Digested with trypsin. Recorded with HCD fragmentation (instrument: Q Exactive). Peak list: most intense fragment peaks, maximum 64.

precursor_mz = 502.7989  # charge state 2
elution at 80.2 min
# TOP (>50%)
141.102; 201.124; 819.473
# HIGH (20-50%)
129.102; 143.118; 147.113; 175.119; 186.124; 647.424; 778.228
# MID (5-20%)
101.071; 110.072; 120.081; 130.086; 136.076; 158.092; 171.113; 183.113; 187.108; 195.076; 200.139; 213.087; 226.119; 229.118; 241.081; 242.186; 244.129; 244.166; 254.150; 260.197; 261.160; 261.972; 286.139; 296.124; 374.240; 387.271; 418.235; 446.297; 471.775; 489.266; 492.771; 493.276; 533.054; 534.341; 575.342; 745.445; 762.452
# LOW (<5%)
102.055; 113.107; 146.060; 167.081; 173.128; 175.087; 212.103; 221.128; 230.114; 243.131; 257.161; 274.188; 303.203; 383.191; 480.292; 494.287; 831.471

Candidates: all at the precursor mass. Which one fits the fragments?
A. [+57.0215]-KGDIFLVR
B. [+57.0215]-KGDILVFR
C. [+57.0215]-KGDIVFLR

Option A.

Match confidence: very likely, 90%
Ion assignments: 819.473 y7; 175.119 y1; 186.124 b1; 647.424 y5; 120.081 imm. F; 534.341 y4; 762.452 y6; 226.119 b2-17; 158.092 y1-17; 387.271 y3; 286.139 internal GDI; 494.287 precursor-17(2+); 257.161 y2-17; 274.188 y2